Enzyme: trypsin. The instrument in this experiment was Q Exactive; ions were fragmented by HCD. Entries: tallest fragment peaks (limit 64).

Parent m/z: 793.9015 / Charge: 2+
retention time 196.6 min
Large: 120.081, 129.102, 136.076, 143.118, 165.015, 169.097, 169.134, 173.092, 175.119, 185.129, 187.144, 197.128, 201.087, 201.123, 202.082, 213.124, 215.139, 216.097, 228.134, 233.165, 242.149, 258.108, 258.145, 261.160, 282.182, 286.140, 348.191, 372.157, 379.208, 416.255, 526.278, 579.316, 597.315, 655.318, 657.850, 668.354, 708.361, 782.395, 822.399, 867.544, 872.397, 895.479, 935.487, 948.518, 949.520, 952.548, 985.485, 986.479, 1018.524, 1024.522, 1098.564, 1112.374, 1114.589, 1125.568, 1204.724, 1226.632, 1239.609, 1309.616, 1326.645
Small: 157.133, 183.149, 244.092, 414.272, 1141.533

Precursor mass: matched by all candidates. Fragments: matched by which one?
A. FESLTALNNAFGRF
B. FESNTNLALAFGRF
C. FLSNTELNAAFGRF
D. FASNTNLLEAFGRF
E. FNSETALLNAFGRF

Answer: C
The counts of b and y ions that match are 3 for A, 3 for B, 12 for C, 3 for D and 3 for E.

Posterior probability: 0.99
Ions assigned: 379.208 (y3 +GRF), 526.278 (y4 +F), 597.315 (y5 +A), 668.354 (y6 +A), 782.395 (y7 +N), 895.479 (y8 +L), 1024.522 (y9 +E), 1125.568 (y10 +T), 1239.609 (y11 +N), 1326.645 (y12 +S), 261.160 (b2 +FL), 348.191 (b3 +S), 1309.616 (y12-NH3), 655.318 (y12-NH3++), 233.165 (a2), 201.123 (internal LS), 202.082 (internal SN), 216.097 (internal NT), 228.134 (internal LN), 120.081 (F immonium)